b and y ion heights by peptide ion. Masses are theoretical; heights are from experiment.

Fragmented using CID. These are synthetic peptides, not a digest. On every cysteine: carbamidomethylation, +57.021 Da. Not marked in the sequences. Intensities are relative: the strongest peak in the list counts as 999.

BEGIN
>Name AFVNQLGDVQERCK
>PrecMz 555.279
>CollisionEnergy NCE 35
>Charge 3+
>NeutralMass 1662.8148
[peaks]
219.113 : 151 [b2]
232.126 : 2 [y3++]
307.143 : 2 [y2]
318.181 : 44 [b3]
410.211 : 61 [y6++]
432.224 : 13 [b4]
463.245 : 8 [y3]
467.724 : 18 [y7++]
496.235 : 166 [y8++]
552.777 : 1 [y9++]
560.283 : 3 [b5]
592.287 : 6 [y4]
616.806 : 58 [y10++]
673.828 : 472 [y11++]
679.347 : 6 [b12++]
720.346 : 9 [y5]
723.362 : 999 [y12++]
730.388 : 1 [b7]
759.362 : 1 [b13++]
796.896 : 29 [y13++]
819.414 : 7 [y6]
845.415 : 6 [b8]
934.441 : 2 [y7]
944.484 : 1 [b9]
991.463 : 2 [y8]
1072.542 : 1 [b10]
1104.547 : 1 [y9]
1201.585 : 1 [b11]
END

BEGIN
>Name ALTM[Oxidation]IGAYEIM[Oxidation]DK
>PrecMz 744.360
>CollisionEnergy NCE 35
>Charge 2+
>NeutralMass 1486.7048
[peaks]
262.140 : 23 [y2]
286.176 : 23 [b3]
409.175 : 135 [y3]
433.212 : 110 [b4]
443.205 : 4 [y7++]
522.259 : 148 [y4]
528.258 : 93 [y9++]
546.296 : 289 [b5]
601.775 : 78 [y10++]
603.317 : 73 [b6]
651.302 : 228 [y5]
652.299 : 614 [y11++]
674.354 : 120 [b7]
814.365 : 257 [y6]
837.417 : 137 [b8]
885.402 : 149 [y7]
942.424 : 999 [y8]
966.460 : 85 [b9]
1055.508 : 228 [y9]
1079.544 : 116 [b10]
1202.543 : 70 [y10]
1226.580 : 34 [b11]
1303.591 : 41 [y11]
1341.606 : 19 [b12]
END

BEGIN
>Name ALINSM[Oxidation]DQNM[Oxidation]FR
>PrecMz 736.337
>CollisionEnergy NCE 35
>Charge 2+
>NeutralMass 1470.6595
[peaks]
298.213 : 151 [b3]
322.187 : 388 [y2]
412.255 : 146 [b4]
413.679 : 30 [y6++]
469.223 : 296 [y3]
487.197 : 34 [y7++]
499.287 : 93 [b5]
530.713 : 154 [y8++]
583.266 : 679 [y4]
646.323 : 164 [b6]
700.818 : 66 [y11++]
711.324 : 420 [y5]
761.350 : 185 [b7]
826.351 : 720 [y6]
889.408 : 167 [b8]
973.387 : 437 [y7]
1003.451 : 134 [b9]
1060.419 : 918 [y8]
1150.487 : 215 [b10]
1174.462 : 999 [y9]
1287.546 : 92 [y10]
1297.555 : 178 [b11]
1400.630 : 1 [y11]
END

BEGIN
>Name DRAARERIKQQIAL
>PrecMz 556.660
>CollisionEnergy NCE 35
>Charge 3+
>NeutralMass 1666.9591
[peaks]
172.090 : 7 [b3++]
203.139 : 362 [y2]
207.608 : 32 [b4++]
272.135 : 211 [b2]
316.223 : 102 [y3]
343.172 : 90 [b3]
350.180 : 662 [b6++]
350.721 : 662 [y6++]
407.263 : 457 [y7++]
414.210 : 458 [b4]
428.231 : 444 [b7++]
444.282 : 254 [y4]
484.773 : 503 [b8++]
485.314 : 773 [y8++]
548.820 : 131 [b9++]
549.835 : 19 [y9++]
570.311 : 193 [b5]
572.340 : 157 [y5]
612.850 : 394 [b10++]
663.404 : 256 [y11++]
676.879 : 506 [b11++]
698.923 : 999 [y12++]
699.353 : 971 [b6]
700.435 : 277 [y6]
733.421 : 287 [b12++]
768.940 : 719 [b13++]
813.519 : 256 [y7]
855.454 : 32 [b7]
968.538 : 44 [b8]
969.620 : 322 [y8]
1096.633 : 4 [b9]
1098.663 : 73 [y9]
1325.801 : 3 [y11]
END

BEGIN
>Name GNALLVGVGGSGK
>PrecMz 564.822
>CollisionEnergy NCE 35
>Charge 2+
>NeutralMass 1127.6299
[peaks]
172.072 : 44 [b2]
252.642 : 1 [y6++]
281.153 : 2 [y7++]
291.166 : 93 [y3]
330.687 : 44 [y8++]
348.188 : 238 [y4]
356.193 : 192 [b4]
387.229 : 73 [y9++]
405.209 : 613 [y5]
443.771 : 11 [y10++]
469.277 : 420 [b5]
479.290 : 56 [y11++]
504.278 : 250 [y6]
536.311 : 6 [y12++]
561.299 : 3 [y7]
568.345 : 256 [b6]
625.367 : 103 [b7]
660.367 : 999 [y8]
724.435 : 291 [b8]
773.452 : 714 [y9]
781.457 : 190 [b9]
838.478 : 70 [b10]
886.536 : 235 [y10]
925.510 : 74 [b11]
957.573 : 74 [y11]
982.532 : 21 [b12]
END

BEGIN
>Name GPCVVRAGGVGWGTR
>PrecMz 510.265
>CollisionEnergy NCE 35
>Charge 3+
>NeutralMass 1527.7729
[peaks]
155.081 : 22 [b2]
167.098 : 1 [y3++]
175.119 : 19 [y1]
260.137 : 19 [y4++]
276.167 : 17 [y2]
288.648 : 33 [y5++]
315.112 : 236 [b3]
333.188 : 169 [y3]
335.179 : 57 [b6++]
338.182 : 22 [y6++]
366.693 : 4 [y7++]
370.697 : 28 [b7++]
399.208 : 37 [b8++]
414.181 : 97 [b4]
427.719 : 124 [b9++]
477.253 : 207 [b10++]
505.764 : 6 [b11++]
508.773 : 1 [y10++]
513.249 : 2 [b5]
519.267 : 115 [y4]
558.307 : 530 [y11++]
576.289 : 480 [y5]
598.803 : 66 [b12++]
607.841 : 999 [y12++]
627.314 : 19 [b13++]
669.350 : 23 [b6]
675.357 : 26 [y6]
687.857 : 974 [y13++]
732.379 : 71 [y7]
736.383 : 6 [y14++]
740.387 : 11 [b7]
789.400 : 37 [y8]
797.409 : 18 [b8]
854.430 : 61 [b9]
860.437 : 40 [y9]
953.499 : 41 [b10]
1010.520 : 16 [b11]
1253.621 : 1 [b13]
END

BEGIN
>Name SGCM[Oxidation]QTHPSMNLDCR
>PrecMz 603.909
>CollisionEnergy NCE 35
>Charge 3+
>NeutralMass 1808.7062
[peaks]
175.119 : 2 [y1]
282.134 : 5 [y4++]
305.091 : 133 [b3]
335.150 : 749 [y2]
339.155 : 12 [y5++]
409.650 : 55 [b7++]
448.192 : 8 [y7++]
450.177 : 100 [y3]
452.127 : 77 [b4]
458.176 : 28 [b8++]
496.718 : 625 [y8++]
501.692 : 65 [b9++]
563.261 : 83 [y4]
565.247 : 342 [y9++]
567.212 : 169 [b10++]
580.185 : 133 [b5]
615.771 : 132 [y10++]
624.234 : 48 [b11++]
677.304 : 147 [y5]
679.801 : 222 [y11++]
680.776 : 158 [b12++]
681.233 : 158 [b6]
738.289 : 706 [b13++]
753.318 : 999 [y12++]
808.344 : 70 [y6]
818.292 : 222 [b7]
818.305 : 222 [b14++]
833.334 : 482 [y13++]
861.844 : 47 [y14++]
895.376 : 59 [y7]
915.345 : 13 [b8]
992.429 : 197 [y8]
1002.377 : 10 [b9]
1129.488 : 5 [y9]
1133.417 : 17 [b10]
1230.535 : 1 [y10]
1247.460 : 1 [b11]
1360.544 : 3 [b12]
END

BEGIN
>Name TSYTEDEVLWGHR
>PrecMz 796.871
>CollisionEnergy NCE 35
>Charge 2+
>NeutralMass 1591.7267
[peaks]
312.178 : 83 [y2]
352.150 : 32 [b3]
369.199 : 609 [y3]
384.219 : 59 [y6++]
453.198 : 45 [b4]
506.254 : 48 [y8++]
555.279 : 999 [y4]
582.241 : 69 [b5]
621.299 : 186 [y10++]
668.363 : 837 [y5]
697.268 : 174 [b6]
702.831 : 635 [y11++]
746.347 : 137 [y12++]
767.431 : 415 [y6]
826.310 : 60 [b7]
896.474 : 410 [y7]
925.379 : 113 [b8]
1011.501 : 400 [y8]
1038.463 : 148 [b9]
1140.543 : 205 [y9]
1224.542 : 129 [b10]
1241.591 : 228 [y10]
1281.563 : 62 [b11]
1404.654 : 50 [y11]
1418.622 : 144 [b12]
END

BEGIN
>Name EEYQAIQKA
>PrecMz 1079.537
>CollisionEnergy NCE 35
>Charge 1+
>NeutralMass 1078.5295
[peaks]
346.208 : 92 [y3]
422.156 : 115 [b3]
459.293 : 234 [y4]
530.330 : 283 [y5]
550.214 : 90 [b4]
621.251 : 698 [b5]
658.388 : 94 [y6]
734.336 : 999 [b6]
821.452 : 667 [y7]
862.394 : 471 [b7]
950.494 : 139 [y8]
990.489 : 146 [b8]
END

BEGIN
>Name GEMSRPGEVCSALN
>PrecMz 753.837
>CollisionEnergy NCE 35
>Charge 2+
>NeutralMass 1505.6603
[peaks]
358.163 : 24 [b7++]
404.214 : 14 [y4]
405.144 : 7 [b4]
561.245 : 139 [b5]
564.245 : 32 [y5]
595.285 : 14 [y11++]
595.750 : 14 [b11++]
631.269 : 181 [b12++]
658.298 : 7 [b6]
660.805 : 40 [y12++]
663.313 : 37 [y6]
687.811 : 999 [b13++]
715.319 : 16 [b7]
725.327 : 67 [y13++]
844.362 : 77 [b8]
943.430 : 69 [b9]
946.430 : 159 [y9]
1103.461 : 52 [b10]
1190.493 : 30 [b11]
1261.530 : 84 [b12]
END

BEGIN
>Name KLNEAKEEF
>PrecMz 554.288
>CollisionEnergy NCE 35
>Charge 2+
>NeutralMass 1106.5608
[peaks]
166.086 : 168 [y1]
242.186 : 125 [b2]
243.140 : 16 [b4++]
295.129 : 39 [y2]
312.155 : 26 [y5++]
342.706 : 23 [b6++]
356.229 : 51 [b3]
376.677 : 6 [y6++]
407.227 : 121 [b7++]
424.171 : 58 [y3]
471.748 : 999 [b8++]
485.272 : 145 [b4]
490.240 : 19 [y8++]
556.309 : 7 [b5]
623.304 : 357 [y5]
684.404 : 494 [b6]
752.346 : 111 [y6]
813.446 : 284 [b7]
866.389 : 715 [y7]
942.489 : 105 [b8]
979.473 : 518 [y8]
END

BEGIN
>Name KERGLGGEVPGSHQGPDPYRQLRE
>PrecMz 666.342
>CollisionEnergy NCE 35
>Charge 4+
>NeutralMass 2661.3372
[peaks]
195.455 : 1 [b5+++]
207.627 : 1 [b3++]
209.126 : 1 [y3++]
214.462 : 1 [b6+++]
233.470 : 3 [b7+++]
234.473 : 1 [y5+++]
236.137 : 1 [b4++]
258.145 : 2 [b2]
273.156 : 1 [y4++]
276.484 : 3 [b8+++]
288.828 : 1 [y6+++]
292.679 : 2 [b5++]
304.162 : 1 [y2]
309.507 : 1 [b9+++]
321.179 : 3 [y7+++]
321.190 : 3 [b6++]
349.701 : 7 [b7++]
351.206 : 6 [y5++]
359.521 : 1 [y8+++]
360.865 : 2 [b11+++]
391.872 : 10 [y9+++]
414.222 : 75 [b8++]
414.246 : 75 [b3]
417.246 : 89 [y3]
432.738 : 5 [y6++]
435.562 : 2 [b13+++]
453.565 : 1 [y11+++]
463.756 : 291 [b9++]
471.267 : 5 [b4]
478.248 : 4 [b14+++]
481.264 : 22 [y7++]
497.255 : 1 [b15+++]
499.252 : 21 [y12+++]
512.283 : 21 [b10++]
528.262 : 19 [y13+++]
529.606 : 5 [b16+++]
545.304 : 12 [y4]
547.269 : 15 [y14+++]
567.948 : 13 [b17+++]
584.309 : 30 [b12++]
584.352 : 30 [b5]
587.304 : 21 [y9++]
600.299 : 7 [b18+++]
612.643 : 66 [y16+++]
615.815 : 109 [y10++]
641.373 : 16 [b6]
652.839 : 22 [b13++]
654.654 : 13 [b19+++]
655.657 : 4 [y17+++]
674.664 : 4 [y18+++]
679.844 : 31 [y11++]
698.394 : 12 [b7]
701.405 : 4 [y5]
706.687 : 4 [b20+++]
716.868 : 38 [b14++]
745.379 : 23 [b15++]
748.374 : 59 [y12++]
749.374 : 20 [b21+++]
750.373 : 7 [y21+++]
787.068 : 6 [b22+++]
791.890 : 22 [y13++]
802.407 : 31 [y22+++]
820.400 : 104 [y14++]
827.437 : 156 [b8]
845.421 : 44 [y23+++]
851.419 : 999 [b17++]
864.469 : 4 [y6]
868.927 : 911 [y15++]
918.461 : 21 [y16++]
926.505 : 267 [b9]
961.521 : 61 [y7]
981.477 : 1 [b19++]
982.982 : 2 [y17++]
1011.493 : 1 [y18++]
1023.558 : 2 [b10]
1059.527 : 1 [b20++]
1076.548 : 1 [y8]
1080.580 : 5 [b11]
1096.546 : 1 [y20++]
1123.557 : 1 [b21++]
1167.612 : 4 [b12]
1173.601 : 1 [y9]
1230.623 : 1 [y10]
1258.149 : 1 [b23++]
1267.628 : 1 [y23++]
1304.671 : 4 [b13]
1358.681 : 1 [y11]
1586.803 : 1 [b16]
END

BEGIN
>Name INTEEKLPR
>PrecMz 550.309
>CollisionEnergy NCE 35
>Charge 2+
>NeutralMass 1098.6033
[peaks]
175.119 : 61 [y1]
228.134 : 150 [b2]
257.179 : 2 [y4++]
272.172 : 443 [y2]
321.700 : 24 [y5++]
329.182 : 85 [b3]
358.185 : 1 [b6++]
385.256 : 428 [y3]
386.222 : 85 [y6++]
414.727 : 16 [b7++]
436.745 : 844 [y7++]
458.225 : 73 [b4]
463.253 : 7 [b8++]
493.767 : 999 [y8++]
513.351 : 456 [y4]
587.267 : 95 [b5]
642.393 : 470 [y5]
715.362 : 84 [b6]
771.436 : 358 [y6]
828.446 : 291 [b7]
872.484 : 676 [y7]
925.499 : 30 [b8]
986.527 : 72 [y8]
END

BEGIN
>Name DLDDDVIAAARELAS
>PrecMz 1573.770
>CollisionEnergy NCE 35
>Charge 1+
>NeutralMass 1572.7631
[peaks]
459.172 : 2 [b4]
574.199 : 12 [b5]
575.315 : 13 [y5]
646.352 : 29 [y6]
673.268 : 6 [b6]
717.389 : 43 [y7]
786.352 : 4 [b7]
788.426 : 39 [y8]
857.389 : 19 [b8]
901.510 : 35 [y9]
928.426 : 19 [b9]
999.463 : 8 [b10]
1000.579 : 999 [y10]
1115.605 : 809 [y11]
1155.564 : 61 [b11]
1230.632 : 899 [y12]
1284.607 : 96 [b12]
1345.659 : 76 [y13]
1397.691 : 48 [b13]
1458.743 : 930 [y14]
1468.728 : 257 [b14]
END